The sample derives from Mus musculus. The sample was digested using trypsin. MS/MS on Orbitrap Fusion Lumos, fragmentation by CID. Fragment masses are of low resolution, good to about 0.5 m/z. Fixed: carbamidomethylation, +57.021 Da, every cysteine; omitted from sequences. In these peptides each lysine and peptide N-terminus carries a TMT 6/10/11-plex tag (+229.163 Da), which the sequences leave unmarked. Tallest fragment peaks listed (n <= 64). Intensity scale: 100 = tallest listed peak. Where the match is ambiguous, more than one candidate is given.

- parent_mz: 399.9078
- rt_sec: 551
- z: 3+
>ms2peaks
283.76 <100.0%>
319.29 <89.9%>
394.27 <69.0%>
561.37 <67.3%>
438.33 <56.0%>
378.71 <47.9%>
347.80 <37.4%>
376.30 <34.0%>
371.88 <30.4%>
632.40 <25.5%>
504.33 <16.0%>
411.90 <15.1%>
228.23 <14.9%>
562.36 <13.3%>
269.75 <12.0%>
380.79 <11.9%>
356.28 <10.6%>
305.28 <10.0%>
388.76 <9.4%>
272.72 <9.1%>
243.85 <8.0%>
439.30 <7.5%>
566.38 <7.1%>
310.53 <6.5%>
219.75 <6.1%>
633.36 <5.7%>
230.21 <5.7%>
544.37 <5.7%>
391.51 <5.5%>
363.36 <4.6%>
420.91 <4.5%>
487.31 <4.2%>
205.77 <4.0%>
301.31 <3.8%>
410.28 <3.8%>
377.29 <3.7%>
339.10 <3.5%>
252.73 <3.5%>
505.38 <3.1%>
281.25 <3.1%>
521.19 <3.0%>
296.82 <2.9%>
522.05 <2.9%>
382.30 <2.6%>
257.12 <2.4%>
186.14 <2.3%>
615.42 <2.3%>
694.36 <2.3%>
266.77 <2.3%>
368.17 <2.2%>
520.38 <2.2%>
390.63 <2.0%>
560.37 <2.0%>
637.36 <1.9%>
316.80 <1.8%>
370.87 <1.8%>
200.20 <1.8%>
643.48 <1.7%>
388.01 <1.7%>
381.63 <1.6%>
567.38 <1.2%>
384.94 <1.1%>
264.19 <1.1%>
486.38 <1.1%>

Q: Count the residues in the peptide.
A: The peptide is 7 residues long.

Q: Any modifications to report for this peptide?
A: The answer is no.

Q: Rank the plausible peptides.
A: AHQAGQK
Confidence: firm, 99%

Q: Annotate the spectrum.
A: 283.76 is b3²⁺, 301.31 is b1, 319.29 is b4²⁺, 347.80 is b5²⁺, 376.30 is y1, 377.29 is y1 M+1, 380.79 is y5²⁺, 394.27 is precursor-H2O³⁺, 410.28 is a2, 411.90 is b6²⁺, 438.33 is b2, 439.30 is b2 M+1, 487.31 is y2-NH3, 504.33 is y2, 505.38 is y2 M+1, 544.37 is y3-NH3, 561.37 is y3, 562.36 is y3 M+1, 566.38 is b3, 567.38 is b3 M+1, 632.40 is y4, 633.36 is y4 M+1, 637.36 is b4, 694.36 is b5